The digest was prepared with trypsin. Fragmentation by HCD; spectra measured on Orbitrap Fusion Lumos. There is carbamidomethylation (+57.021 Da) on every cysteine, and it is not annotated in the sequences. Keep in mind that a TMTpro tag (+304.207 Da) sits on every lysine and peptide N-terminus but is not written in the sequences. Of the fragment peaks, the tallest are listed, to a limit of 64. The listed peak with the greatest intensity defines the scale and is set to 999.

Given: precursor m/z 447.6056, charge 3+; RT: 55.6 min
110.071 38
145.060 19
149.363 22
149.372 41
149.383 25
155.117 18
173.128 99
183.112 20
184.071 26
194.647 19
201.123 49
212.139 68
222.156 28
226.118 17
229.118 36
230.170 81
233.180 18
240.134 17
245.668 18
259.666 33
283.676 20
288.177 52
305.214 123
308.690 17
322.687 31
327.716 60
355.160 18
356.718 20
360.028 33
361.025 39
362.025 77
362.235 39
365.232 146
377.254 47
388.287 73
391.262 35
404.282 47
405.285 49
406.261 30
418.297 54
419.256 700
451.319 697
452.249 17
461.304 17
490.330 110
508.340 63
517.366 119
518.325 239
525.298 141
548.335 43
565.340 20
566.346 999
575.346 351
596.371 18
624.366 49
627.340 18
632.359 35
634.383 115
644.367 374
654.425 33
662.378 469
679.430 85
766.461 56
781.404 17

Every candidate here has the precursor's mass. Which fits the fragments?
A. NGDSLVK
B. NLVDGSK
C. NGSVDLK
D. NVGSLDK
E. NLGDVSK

Answer: D (NVGSLDK). Matches (b and y ions) = 2 for A, 2 for B, 4 for C, 9 for D and 2 for E.

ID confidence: near certain
Peak labels: 145.06 (internal GS), 173.13 (internal SL-CO), 183.11 (internal SL-H2O), 201.12 (internal SL), 229.12 (internal LD), 283.68 (y2²⁺), 305.21 (tag ion), 391.26 (a1), 419.26 (b1), 451.32 (y1), 490.33 (a2), 518.33 (b2), 548.34 (y2-H2O), 566.35 (y2), 575.35 (b3), 634.38 (a4), 644.37 (b4-H2O), 662.38 (b4), 679.43 (y3), 766.46 (y4)